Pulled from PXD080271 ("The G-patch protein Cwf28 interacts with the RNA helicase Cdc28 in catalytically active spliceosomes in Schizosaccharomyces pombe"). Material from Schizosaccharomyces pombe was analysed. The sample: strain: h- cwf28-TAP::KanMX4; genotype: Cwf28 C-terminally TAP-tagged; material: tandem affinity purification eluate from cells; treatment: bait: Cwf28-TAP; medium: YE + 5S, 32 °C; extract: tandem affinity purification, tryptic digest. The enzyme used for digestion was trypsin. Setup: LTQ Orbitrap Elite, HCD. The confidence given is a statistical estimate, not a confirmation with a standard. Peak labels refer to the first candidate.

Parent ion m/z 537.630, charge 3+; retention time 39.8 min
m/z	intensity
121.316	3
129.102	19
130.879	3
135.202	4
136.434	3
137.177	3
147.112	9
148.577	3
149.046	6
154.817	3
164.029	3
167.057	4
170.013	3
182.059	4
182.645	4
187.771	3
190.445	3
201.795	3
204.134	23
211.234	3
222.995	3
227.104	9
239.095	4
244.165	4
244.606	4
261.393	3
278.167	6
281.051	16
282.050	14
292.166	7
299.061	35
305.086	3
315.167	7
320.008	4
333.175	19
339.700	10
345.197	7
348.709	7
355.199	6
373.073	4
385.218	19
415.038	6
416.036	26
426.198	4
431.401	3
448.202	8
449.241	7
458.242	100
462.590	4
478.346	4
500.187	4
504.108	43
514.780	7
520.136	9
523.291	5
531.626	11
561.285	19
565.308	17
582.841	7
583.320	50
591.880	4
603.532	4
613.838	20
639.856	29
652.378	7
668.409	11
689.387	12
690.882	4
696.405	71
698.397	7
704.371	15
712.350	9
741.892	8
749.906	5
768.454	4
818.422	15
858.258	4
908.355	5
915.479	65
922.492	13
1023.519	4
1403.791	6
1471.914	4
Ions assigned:
  147.112 y1
  204.134 y2
  333.175 y3
  448.202 y4
  561.285 y5
  689.387 y6
  345.197 y6++
  818.422 y7
  915.479 y8
  458.242 y8++
  514.780 y9++
  565.308 y10++
  613.838 y11++
  385.218 b3
  583.320 b5
  292.166 b5++
  696.405 b6
  348.709 b6++
  922.492 b8
  639.856 b11++
  704.371 b12++
  129.102 y1-H2O
  315.167 y3-H2O
  449.241 y8-H2O++
  339.700 b6-H2O++
  668.409 a6
  531.626 precursor-H2O+++
  227.104 internal PE
  355.199 internal PEK
  712.350 internal PEKIDE
Likeliest peptide: LRDPTLPEKIDEGK (prob. 99%)
Elemental formula: C70H119N19O24 | Monoisotopic mass: 1609.8675 Da | Bonds covered: 11 of 13 | Protein's organism: Schizosaccharomyces pombe | Observed mass: 1609.868 Da | Residues whose order the peaks leave open: L1-D3